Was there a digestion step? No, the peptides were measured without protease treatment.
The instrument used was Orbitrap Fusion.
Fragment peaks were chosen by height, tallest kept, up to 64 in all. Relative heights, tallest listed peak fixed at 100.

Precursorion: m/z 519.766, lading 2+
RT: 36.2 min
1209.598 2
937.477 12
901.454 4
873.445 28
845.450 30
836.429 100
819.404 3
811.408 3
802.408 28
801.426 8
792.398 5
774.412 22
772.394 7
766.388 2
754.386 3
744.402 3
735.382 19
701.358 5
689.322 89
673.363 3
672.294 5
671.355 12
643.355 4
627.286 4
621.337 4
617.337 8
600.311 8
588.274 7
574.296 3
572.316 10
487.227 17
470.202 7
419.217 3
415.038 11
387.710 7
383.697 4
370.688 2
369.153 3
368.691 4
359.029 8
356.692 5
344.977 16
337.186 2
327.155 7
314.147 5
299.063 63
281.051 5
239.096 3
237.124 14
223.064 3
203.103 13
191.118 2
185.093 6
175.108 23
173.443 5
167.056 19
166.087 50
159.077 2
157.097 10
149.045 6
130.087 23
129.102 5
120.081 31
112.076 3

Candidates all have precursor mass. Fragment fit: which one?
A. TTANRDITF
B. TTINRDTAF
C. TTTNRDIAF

C fits best. Ion types: b and y; matched: 6 for A, 8 for B and 11 for C.

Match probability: 0.99
Ion assignments:
  836.429 y7
  689.322 b6
  166.087 y1
  120.081 immonium F
  845.450 a8
  873.445 b8
  802.408 b7
  175.108 a2
  774.412 a7
  735.382 y6
  487.227 internal TNRD
  237.124 y2
  203.103 b2
  937.477 y8
  185.093 b2-18
  672.294 b6-17
  621.337 y5
  574.296 b5
  819.404 y7-17